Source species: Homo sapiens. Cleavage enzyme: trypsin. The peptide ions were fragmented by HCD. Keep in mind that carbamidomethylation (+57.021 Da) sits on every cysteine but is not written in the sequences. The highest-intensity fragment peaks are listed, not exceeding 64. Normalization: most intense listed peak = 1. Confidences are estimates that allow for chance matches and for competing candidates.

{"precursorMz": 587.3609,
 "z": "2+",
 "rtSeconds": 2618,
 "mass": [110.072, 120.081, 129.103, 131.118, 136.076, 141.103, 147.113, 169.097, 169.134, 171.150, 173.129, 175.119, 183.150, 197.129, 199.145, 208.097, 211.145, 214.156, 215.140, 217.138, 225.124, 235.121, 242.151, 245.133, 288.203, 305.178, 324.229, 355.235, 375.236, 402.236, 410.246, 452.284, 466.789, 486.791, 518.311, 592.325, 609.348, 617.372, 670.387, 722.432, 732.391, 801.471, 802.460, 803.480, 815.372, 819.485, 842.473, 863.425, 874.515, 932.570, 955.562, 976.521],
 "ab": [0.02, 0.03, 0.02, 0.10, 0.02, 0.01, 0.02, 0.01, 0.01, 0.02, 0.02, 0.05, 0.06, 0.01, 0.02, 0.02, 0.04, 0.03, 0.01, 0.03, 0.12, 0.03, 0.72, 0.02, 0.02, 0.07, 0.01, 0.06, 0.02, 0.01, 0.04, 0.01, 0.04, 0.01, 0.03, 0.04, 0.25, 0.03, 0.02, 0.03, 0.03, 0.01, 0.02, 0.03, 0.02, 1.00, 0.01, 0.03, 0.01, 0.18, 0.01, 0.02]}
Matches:
- LQIPIPHSLR | 99%
PTMs: none; Formula: C54H92N16O13; Theoretical neutral mass: 1172.7030 Da; Mass error: +3.6 ppm; Explained intensity: 81%; Protein match: Mediator of RNA polymerase II transcription subunit 23 (MED23, Q9ULK4); Location: 443-452; Observed mass: 1172.707 Da; Order not fixed by the main ion series: L1-Q2, P6-H7
Marked peaks: 110.07 (Imm-H); 175.12 (y1); 183.15 (internal-IP-CO); 211.15 (internal-IP); 214.16 (a2); 225.12 (b2-NH3); 235.12 (internal-PH); 242.15 (b2); 288.20 (y2); 305.18 (y5++); 324.23 (internal-IPI); 355.24 (b3); 375.24 (y3); 410.25 (y7++); 452.28 (b4); 466.79 (y8++); 592.33 (y5-NH3); 609.35 (y5); 722.43 (y6); 801.47 (y7-H2O); 802.46 (y7-NH3); 819.49 (y7); 932.57 (y8)